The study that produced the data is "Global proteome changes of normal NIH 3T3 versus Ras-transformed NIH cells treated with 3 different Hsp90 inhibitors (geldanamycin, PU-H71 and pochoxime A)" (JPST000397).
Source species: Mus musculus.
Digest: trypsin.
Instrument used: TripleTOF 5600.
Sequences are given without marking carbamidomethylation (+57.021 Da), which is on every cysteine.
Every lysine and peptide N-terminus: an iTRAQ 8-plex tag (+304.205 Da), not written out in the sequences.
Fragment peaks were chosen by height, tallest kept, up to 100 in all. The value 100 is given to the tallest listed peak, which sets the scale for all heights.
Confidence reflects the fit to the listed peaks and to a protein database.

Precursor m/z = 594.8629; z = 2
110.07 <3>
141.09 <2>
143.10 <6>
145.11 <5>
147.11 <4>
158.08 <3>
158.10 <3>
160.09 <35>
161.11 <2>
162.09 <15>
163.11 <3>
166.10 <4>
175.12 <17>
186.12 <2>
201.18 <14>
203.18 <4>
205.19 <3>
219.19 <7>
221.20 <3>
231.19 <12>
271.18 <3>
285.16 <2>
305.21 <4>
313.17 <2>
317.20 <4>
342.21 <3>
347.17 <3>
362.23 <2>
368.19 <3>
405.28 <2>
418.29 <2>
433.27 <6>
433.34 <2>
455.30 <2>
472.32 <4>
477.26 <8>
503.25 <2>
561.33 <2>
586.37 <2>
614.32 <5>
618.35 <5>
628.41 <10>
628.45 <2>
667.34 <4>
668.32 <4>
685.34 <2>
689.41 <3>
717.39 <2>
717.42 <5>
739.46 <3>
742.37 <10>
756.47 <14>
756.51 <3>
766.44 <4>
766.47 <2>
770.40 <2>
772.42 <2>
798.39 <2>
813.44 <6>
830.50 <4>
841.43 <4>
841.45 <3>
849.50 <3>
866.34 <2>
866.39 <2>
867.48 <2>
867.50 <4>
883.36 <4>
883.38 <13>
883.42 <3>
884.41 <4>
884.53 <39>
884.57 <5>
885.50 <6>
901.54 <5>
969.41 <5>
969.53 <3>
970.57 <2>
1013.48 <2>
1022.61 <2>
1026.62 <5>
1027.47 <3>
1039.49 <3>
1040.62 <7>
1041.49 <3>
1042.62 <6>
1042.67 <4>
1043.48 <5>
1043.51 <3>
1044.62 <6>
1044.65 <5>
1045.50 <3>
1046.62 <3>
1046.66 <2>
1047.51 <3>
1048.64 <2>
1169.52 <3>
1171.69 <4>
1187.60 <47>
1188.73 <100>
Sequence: QQGVLALR (prob. 90%)
Chemical formula: C45[13C]7H93N16[15N]O14 | Monoisotopic mass: 1187.7293 Da | Mass error: -15.2 ppm | Matched intensity: 29% | Taxon: Mus musculus | Residues whose order the peaks leave open: none
Fragment assignments: 175.12 [y1], 305.21 [cleaved tag], 342.21 [y3-NH3], 405.28 [a1], 433.27 [b1], 455.30 [y4-NH3], 472.32 [y4], 561.33 [b2], 618.35 [b3], 628.41 [y6], 717.42 [b4], 756.47 [y7], 830.50 [b5], 901.54 [b6], 1188.73 [prec]